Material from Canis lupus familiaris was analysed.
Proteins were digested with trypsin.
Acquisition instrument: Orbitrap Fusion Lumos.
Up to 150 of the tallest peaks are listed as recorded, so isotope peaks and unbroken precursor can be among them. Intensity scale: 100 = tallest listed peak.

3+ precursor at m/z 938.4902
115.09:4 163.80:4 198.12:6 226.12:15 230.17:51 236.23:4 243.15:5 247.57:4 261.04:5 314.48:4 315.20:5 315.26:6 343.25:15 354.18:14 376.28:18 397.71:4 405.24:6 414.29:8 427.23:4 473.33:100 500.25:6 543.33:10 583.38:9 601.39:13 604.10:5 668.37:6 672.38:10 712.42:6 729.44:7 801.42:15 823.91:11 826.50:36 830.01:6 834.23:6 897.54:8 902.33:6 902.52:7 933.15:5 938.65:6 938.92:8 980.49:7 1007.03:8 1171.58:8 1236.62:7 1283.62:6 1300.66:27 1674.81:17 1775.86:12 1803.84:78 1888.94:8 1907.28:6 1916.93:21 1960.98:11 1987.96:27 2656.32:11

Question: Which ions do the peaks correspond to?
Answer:
ion	m/z
y1 +K(+229.16)	376.28
y2 +P	473.33
y3 +Q	601.39
y4 +Q	729.44
y5 +P	826.50
y6 +A	897.54
y16++	1007.03
b1 +(+229.16)-L	343.25
b2 +A	414.29
b3 +E	543.33
b4 +E	672.38
b5 +E	801.42
b9	1300.66
b13	1674.81
b14 +E	1803.84
b15 +L	1916.93
b16 +A	1987.96
y3-H2O	583.38
y4-NH3	712.42
y5-NH3++	405.24
b9-NH3	1283.62
a1	315.26
a14	1775.86
a15	1888.94
int PQ-CO	198.12
int PQ	226.12
int PQQ	354.18
int VRED	500.25
whole tag	230.17

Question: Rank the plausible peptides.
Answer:
1. (+229.16)-LAEEEVREDSSAEELAPQQPK(+229.16) - very strong

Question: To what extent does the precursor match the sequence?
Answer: Compared with the calculated m/z (938.4905), the error amounts to -0.3 ppm.

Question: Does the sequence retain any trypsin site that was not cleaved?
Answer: 1: after R7.

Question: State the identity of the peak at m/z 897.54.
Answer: m/z 897.54 corresponds to y6, i.e. the last 6 residues (APQQPK), charge 1+.